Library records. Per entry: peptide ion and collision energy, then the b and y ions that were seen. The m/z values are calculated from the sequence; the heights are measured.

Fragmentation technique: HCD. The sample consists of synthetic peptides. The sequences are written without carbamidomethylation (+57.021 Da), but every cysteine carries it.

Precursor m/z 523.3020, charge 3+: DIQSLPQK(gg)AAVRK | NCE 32
147.113(1) [y1]
229.118(10) [b2]
303.214(5) [y2]
357.177(3) [b3]
393.751(3) [y6^2]
402.282(4) [y3]
444.209(2) [b4]
457.780(2) [y7^2]
473.319(7) [y4]
506.307(100) [y8^2]
544.357(13) [y5]
562.849(13) [y9^2]
606.365(25) [y10^2]
670.394(17) [y11^2]
786.494(8) [y6]
914.553(5) [y7]
1011.606(31) [y8]
1124.690(2) [y9]

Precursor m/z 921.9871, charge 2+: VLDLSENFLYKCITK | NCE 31
147.113(22) [y1]
213.160(35) [b2]
248.160(32) [y2]
328.187(100) [b3]
361.245(6) [y3]
441.271(4) [b4]
521.275(36) [y4]
649.370(32) [y5]
701.855(8) [y11^2]
758.397(20) [y12^2]
812.433(35) [y6]
815.911(16) [y13^2]
872.453(8) [y14^2]
918.457(6) [b8]
925.518(30) [y7]
1186.629(43) [y9]
1315.672(14) [y10]
1402.703(31) [y11]

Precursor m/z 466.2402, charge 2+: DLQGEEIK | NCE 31
147.113(27) [y1]
229.118(32) [b2]
260.197(40) [y2]
352.185(5) [y6^2]
357.177(5) [b3]
389.239(12) [y3]
518.282(8) [y4]
575.304(100) [y5]
703.362(58) [y6]

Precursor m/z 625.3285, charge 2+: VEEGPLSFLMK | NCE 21
147.113(3) [y1]
229.118(29) [b2]
278.153(3) [y2]
358.161(7) [b3]
415.182(4) [b4]
418.241(1) [y7^2]
511.273(6) [y9^2]
538.306(3) [y4]
575.794(4) [y10^2]
625.338(100) [y5]
835.475(8) [y7]
892.496(16) [y8]
1021.539(30) [y9]
1103.544(1) [b10]
1150.581(4) [y10]

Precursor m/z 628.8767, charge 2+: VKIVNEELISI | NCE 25
132.102(18) [y1]
219.134(100) [y2]
228.171(3) [b2]
332.218(5) [y3]
341.255(4) [b3]
342.208(5) [b6^2]
406.729(1) [b7^2]
440.323(5) [b4]
463.271(6) [b8^2]
519.813(4) [b9^2]
563.329(9) [b10^2]
683.409(3) [b6]
812.451(12) [b7]
817.430(2) [y7]
925.535(42) [b8]
1029.583(1) [y9]
1038.619(57) [b9]
1125.651(9) [b10]

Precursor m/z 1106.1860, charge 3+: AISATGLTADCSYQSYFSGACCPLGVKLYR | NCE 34
175.119(44) [y1]
185.128(62) [b2]
272.160(65) [b3]
338.182(38) [y2]
343.198(23) [b4]
444.245(14) [b5]
451.266(52) [y3]
473.298(11) [y8^2]
501.267(18) [b6]
553.313(8) [y9^2]
579.361(81) [y4]
614.351(6) [b7]
633.328(4) [y10^2]
668.847(4) [y11^2]
678.430(16) [y5]
697.358(9) [y12^2]
735.451(68) [y6]
740.874(16) [y13^2]
814.408(8) [y14^2]
848.535(11) [y7]
895.939(6) [y15^2]
939.456(10) [y16^2]
945.588(100) [y8]
1003.485(5) [y17^2]
1085.016(4) [y18^2]
1105.619(32) [y9]
1128.532(5) [y19^2]
1208.548(11) [y20^2]
1265.649(37) [y10]
1266.061(6) [y21^2]
1301.580(9) [y22^2]
1336.686(17) [y11]
1352.104(5) [y23^2]
1393.708(45) [y12]
1408.646(4) [y24^2]
1437.156(4) [y25^2]
1480.740(57) [y13]
1627.808(42) [y14]
1790.872(15) [y15]
1877.904(20) [y16]

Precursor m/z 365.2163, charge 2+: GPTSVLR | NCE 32
155.081(33) [b2]
175.119(32) [y1]
256.129(4) [b3]
288.203(21) [y2]
336.706(7) [y6^2]
387.271(24) [y3]
474.303(81) [y4]
575.351(100) [y5]

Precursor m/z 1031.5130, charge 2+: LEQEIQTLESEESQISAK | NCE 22
147.113(8) [y1]
218.150(11) [y2]
243.134(7) [b2]
305.182(67) [y3]
371.193(27) [b3]
418.266(22) [y4]
500.235(53) [b4]
546.325(8) [y5]
613.319(64) [b5]
633.357(23) [y6]
725.357(2) [y13^2]
741.378(36) [b6]
762.399(18) [y7]
781.899(2) [y14^2]
842.425(29) [b7]
891.442(19) [y8]
910.450(51) [y16^2]
955.509(37) [b8]
974.971(4) [y17^2]
978.474(70) [y9]
1084.552(28) [b9]
1107.516(100) [y10]
1171.584(7) [b10]
1220.600(44) [y11]
1300.627(5) [b11]
1321.648(69) [y12]
1429.669(9) [b12]
1449.707(83) [y13]
1516.701(4) [b13]
1562.791(24) [y14]
1644.760(8) [b14]
1691.833(12) [y15]
1757.844(19) [b15]
1819.892(1) [y16]
1844.876(4) [b16]
1915.913(2) [b17]

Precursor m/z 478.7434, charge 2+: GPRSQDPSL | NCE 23
132.102(13) [y1]
219.134(9) [y2]
311.183(2) [b3]
316.187(56) [y3]
321.154(5) [b6^2]
369.680(27) [b7^2]
413.196(71) [b8^2]
431.214(7) [y4]
526.273(13) [b5]
641.300(100) [b6]
738.353(10) [b7]
802.405(1) [y7]
825.385(31) [b8]

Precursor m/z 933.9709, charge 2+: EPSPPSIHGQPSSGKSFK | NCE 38
147.113(27) [y1]
227.103(13) [b2]
294.181(24) [y2]
314.135(4) [b3]
381.213(45) [y3]
508.240(15) [b5]
509.308(4) [y4]
566.330(14) [y5]
580.296(14) [y11^2]
653.362(13) [y6]
728.881(16) [y14^2]
740.394(12) [y7]
777.407(71) [y15^2]
820.923(4) [y16^2]
837.446(100) [y8]
1022.527(44) [y10]
1030.495(6) [b10]
1159.585(46) [y11]
1272.670(7) [y12]
1456.754(14) [y14]

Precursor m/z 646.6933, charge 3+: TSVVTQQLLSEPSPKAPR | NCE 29
175.119(2) [y1]
189.087(18) [b2]
272.172(8) [y2]
284.682(3) [y5^2]
288.155(27) [b3]
343.209(6) [y3]
376.724(14) [y7^2]
387.224(10) [b4]
441.246(3) [y8^2]
484.762(13) [y9^2]
488.271(3) [b5]
541.304(18) [y10^2]
568.357(8) [y5]
597.846(23) [y11^2]
616.330(2) [b6]
655.389(2) [y6]
661.875(29) [y12^2]
725.904(25) [y13^2]
744.389(2) [b7]
752.441(52) [y7]
776.428(100) [y14^2]
825.962(65) [y15^2]
857.473(2) [b8]
875.497(22) [y16^2]
881.484(11) [y8]
882.481(4) [b17^2]
919.013(3) [y17^2]
968.516(32) [y9]
1081.600(20) [y10]
1194.684(9) [y11]
1322.743(5) [y12]

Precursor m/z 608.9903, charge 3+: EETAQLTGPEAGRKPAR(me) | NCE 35
189.135(13) [y1]
259.092(13) [b2]
357.224(5) [y3]
360.140(4) [b3]
385.243(9) [y7^2]
485.319(3) [y4]
498.291(12) [y9^2]
526.802(46) [y10^2]
559.236(1) [b5]
577.325(100) [y11^2]
633.867(83) [y12^2]
697.897(59) [y13^2]
733.415(36) [y14^2]
783.939(41) [y15^2]
848.460(1) [y16^2]

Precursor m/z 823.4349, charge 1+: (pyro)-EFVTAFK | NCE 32
147.113(13) [y1]
294.181(100) [y2]
358.176(19) [b3]
365.218(51) [y3]
459.224(62) [b4]
466.266(53) [y4]
530.261(62) [b5]
565.334(8) [y5]
677.329(8) [b6]